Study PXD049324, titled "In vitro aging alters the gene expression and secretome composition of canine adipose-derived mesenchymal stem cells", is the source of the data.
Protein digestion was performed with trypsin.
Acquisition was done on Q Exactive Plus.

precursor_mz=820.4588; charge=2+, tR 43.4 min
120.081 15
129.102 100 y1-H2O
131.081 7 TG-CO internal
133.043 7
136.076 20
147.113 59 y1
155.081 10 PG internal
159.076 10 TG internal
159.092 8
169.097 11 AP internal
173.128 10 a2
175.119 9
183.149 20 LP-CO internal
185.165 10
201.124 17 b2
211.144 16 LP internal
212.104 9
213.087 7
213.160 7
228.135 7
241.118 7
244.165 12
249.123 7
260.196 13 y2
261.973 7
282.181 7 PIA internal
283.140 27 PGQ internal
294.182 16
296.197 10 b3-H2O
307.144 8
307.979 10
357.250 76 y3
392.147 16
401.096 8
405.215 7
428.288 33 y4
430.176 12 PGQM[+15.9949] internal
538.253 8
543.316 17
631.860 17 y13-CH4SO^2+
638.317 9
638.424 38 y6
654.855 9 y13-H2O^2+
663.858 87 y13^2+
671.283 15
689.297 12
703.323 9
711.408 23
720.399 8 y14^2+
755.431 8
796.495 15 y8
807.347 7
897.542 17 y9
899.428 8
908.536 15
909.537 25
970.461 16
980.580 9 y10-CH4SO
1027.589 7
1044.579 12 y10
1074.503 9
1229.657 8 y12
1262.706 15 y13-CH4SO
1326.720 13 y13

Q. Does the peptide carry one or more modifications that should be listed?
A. Yes (oxidation on M7).

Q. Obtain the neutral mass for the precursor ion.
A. 1638.903 Da, from (m/z − 1.00728) × 2.

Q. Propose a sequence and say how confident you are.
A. ISLPGQM[+15.9949]TGTPIAPLK (confidence 99%)

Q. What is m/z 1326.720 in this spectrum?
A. m/z 1326.720, ion y13, the last 13 residues (PGQMTGTPIAPLK), charge 1+.

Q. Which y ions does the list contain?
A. y1, y2, y3, y4, y6, y8, y9, y10, y12, y13 and y14.

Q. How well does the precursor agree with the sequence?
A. Calculation gives m/z 820.4580, hence an error of +1.0 ppm.